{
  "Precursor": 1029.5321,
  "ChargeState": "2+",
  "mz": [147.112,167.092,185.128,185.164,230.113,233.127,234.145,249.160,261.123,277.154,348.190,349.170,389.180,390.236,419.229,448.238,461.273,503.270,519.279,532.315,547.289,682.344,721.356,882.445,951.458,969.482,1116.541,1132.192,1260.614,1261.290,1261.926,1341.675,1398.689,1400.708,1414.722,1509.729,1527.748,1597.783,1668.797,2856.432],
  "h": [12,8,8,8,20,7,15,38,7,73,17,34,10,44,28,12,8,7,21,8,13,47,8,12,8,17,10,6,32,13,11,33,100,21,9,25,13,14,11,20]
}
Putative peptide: IYLAAQGPQFSSIYAVDSK 0.99
Calculated mass: 2057.0470 Da; Intensity explained: 73%; Backbone bonds with an ion: 15 of 18; Source protein: Outer membrane protein assembly factor BamB, contains PQQ-like beta-propeller repeat (SAMN05444388_10182, A0A1M6RVF6); Measured neutral mass: 2057.050 Da; Order not fixed by the main ion series: I1-Y2, P8-Q9, S12-I13
Ions assigned:
| m/z | ion |
|---|---|
| 147.112 | y1 |
| 185.128 | internal LA |
| 234.145 | y2 |
| 249.160 | a2 |
| 277.154 | b2 |
| 348.190 | internal YLA |
| 349.170 | y3 |
| 390.236 | b3 |
| 419.229 | internal YLAA |
| 448.238 | y4 |
| 461.273 | b4 |
| 519.279 | y5 |
| 532.315 | b5 |
| 682.344 | y6 |
| 882.445 | y8 |
| 969.482 | y9 |
| 1116.541 | y10 |
| 1341.675 | y12 |
| 1398.689 | y13 |
| 1509.729 | y14-NH3 |
| 1597.783 | y15 |
| 1668.797 | y16 |

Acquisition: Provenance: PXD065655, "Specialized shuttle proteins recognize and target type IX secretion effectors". Sample source (organism): Flavobacterium johnsoniae. Sample details: strain: CJ1827 (streptomycin-resistant derivative of ATCC 17061); material: cell lysate; medium: Casitone Yeast Extract (CYE); extract: anti-GFP co-immunoprecipitation after DSSO cross-linking. Digest: trypsin. Measured on Q Exactive Plus. The peak lists were processed by MaxQuant, which moves fragments of known charge to their 1+ m/z.